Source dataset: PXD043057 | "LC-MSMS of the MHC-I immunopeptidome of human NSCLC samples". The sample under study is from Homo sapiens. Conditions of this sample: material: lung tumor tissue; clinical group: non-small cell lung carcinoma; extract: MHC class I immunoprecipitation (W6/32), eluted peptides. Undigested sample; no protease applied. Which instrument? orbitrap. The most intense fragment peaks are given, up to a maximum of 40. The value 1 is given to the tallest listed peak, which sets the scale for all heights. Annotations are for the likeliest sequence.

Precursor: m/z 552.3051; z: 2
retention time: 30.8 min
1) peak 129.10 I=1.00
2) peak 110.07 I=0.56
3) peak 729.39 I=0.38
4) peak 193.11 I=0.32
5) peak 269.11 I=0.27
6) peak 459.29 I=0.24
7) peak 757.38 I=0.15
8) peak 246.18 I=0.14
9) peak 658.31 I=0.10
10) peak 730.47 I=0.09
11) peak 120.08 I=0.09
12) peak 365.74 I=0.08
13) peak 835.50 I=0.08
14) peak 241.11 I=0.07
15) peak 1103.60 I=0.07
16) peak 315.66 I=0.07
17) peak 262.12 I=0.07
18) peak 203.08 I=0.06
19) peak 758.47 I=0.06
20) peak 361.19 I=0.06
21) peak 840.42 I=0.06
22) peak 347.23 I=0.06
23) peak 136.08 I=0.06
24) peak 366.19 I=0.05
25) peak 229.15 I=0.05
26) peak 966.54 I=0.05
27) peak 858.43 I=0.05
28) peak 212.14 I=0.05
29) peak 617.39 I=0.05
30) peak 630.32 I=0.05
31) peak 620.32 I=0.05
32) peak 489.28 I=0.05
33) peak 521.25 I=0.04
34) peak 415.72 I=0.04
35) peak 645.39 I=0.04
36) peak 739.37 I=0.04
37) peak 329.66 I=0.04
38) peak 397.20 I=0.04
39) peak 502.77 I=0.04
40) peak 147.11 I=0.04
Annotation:
110.07	H immonium
120.08	F immonium
229.15	y2-NH3+
241.11	a2+
246.18	y2+
269.11	b2+
329.66	b5++
347.23	y3+
361.19	internal NFV
397.20	b3+
489.28	internal KNFV
521.25	internal MKNF
630.32	a5+
658.31	b5+
729.39	a6+
739.37	b6-H2O+
757.38	b6+
835.50	y7+
840.42	b7-H2O+
858.43	b7+
966.54	y8+
1103.60	prec+
Best match: HMKNFVTKV - confident
Monoisotopic mass: 1102.5957 Da | Bond coverage: 6 of 8 | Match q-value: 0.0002 | Organism: Homo sapiens | Precursor neutral mass: 1102.596 Da | Residues the ladder does not order: N4-F5, K8-V9